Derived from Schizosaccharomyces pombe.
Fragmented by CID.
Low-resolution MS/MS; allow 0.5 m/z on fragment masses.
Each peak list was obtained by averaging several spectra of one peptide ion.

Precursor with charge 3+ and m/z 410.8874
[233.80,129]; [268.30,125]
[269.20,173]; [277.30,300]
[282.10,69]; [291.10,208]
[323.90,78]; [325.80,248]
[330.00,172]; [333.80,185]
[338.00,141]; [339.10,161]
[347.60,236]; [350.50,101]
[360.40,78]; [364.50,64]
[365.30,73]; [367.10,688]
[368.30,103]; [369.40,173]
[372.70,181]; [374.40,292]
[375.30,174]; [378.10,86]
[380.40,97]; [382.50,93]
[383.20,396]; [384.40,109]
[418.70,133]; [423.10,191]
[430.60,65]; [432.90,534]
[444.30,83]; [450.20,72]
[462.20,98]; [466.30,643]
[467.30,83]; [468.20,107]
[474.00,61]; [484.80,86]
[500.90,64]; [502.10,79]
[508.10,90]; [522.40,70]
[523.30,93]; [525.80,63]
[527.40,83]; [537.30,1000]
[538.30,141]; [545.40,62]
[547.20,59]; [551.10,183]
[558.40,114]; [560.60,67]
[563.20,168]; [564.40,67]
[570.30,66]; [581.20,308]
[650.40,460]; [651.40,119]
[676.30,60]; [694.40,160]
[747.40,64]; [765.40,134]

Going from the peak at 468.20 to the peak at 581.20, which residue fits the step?
The peaks are 113.00 apart, matching leucine or isoleucine (L/I) with residue mass 113.08.

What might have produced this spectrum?
EHNSLLAVGYK
Posterior probability: 99%
Close rivals: none close

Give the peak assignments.
537.30 y5, 367.10 y3, 466.30 y4, 432.90 b8^2, 650.40 y6, 383.20 b7^2, 581.20 b5, 325.80 y6^2, 347.60 b6^2, 291.10 b5^2, 269.20 y5^2, 694.40 b6, 538.30 y5 M+1, 765.40 b7, 233.80 y4^2, 651.40 y6 M+1, 468.20 b4, 368.30 y3 M+1, 382.50 y7^2, 467.30 y4 M+1, 450.20 b4-18, 282.10 b5-18^2, 747.40 b7-18, 676.30 b6-18

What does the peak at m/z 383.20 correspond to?
m/z 383.20 represents b7^2, namely the first 7 residues (EHNSLLA), charge 2+.

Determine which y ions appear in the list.
y3, y4, y5, y6 and y7.